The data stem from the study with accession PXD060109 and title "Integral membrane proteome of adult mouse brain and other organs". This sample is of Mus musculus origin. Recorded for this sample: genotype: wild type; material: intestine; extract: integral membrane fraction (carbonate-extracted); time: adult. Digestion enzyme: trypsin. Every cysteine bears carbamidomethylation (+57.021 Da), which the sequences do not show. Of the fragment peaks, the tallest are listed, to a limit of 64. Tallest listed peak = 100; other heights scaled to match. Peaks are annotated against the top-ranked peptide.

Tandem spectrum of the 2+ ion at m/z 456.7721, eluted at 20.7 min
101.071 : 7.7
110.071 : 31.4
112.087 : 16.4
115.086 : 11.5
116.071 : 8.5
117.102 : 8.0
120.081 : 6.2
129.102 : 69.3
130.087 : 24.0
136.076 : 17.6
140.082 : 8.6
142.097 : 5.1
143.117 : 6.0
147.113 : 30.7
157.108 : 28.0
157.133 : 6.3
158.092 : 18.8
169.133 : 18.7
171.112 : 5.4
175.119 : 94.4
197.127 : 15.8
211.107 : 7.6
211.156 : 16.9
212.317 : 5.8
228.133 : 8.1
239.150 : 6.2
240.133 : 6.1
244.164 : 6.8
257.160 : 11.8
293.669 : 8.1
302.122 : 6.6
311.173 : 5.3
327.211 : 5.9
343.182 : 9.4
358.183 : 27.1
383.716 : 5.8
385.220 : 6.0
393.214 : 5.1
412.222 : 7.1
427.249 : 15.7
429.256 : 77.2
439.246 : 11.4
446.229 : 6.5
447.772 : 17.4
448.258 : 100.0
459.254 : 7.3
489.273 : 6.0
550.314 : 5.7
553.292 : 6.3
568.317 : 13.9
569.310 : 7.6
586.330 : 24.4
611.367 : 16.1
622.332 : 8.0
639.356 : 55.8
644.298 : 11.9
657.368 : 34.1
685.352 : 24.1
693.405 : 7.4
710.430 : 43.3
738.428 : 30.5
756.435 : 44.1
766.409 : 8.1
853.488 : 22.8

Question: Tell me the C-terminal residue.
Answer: Arginine [R].

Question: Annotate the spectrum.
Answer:
mz,ion
175.119,y1 +R
489.273,y5
586.330,y6 +P
293.669,y6 2+
657.368,y7 +A
756.435,y8 +V
327.211,b3 +RVA
568.317,b6 +PGS
639.356,b7 +A
738.428,b8 +V
157.108,y1-H2O
158.092,y1-NH3
257.160,y2-NH3
569.310,y6-NH3
239.150,b2-NH3
550.314,b6-H2O
622.332,b7-NH3
311.173,b7-H2O 2+
710.430,a8
447.772,parent-H2O 2+
448.258,parent-NH3 2+
143.117,internal VA-CO
171.112,internal VA
112.087,Imm-R-NH3

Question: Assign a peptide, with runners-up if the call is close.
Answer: RVAPGSAVR, probability 99%

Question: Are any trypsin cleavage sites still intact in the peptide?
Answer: Cleavage was missed after R1, for a total of 1.

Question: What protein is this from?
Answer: Phosphatidylinositol 4-kinase type 2-beta (Pi4k2b, Q8CBQ5), residues 32 to 40.

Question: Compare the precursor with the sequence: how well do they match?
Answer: Calculated m/z: 456.7723; error: -0.5 ppm.

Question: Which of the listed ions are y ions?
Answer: y1, y5, y6, y7 and y8.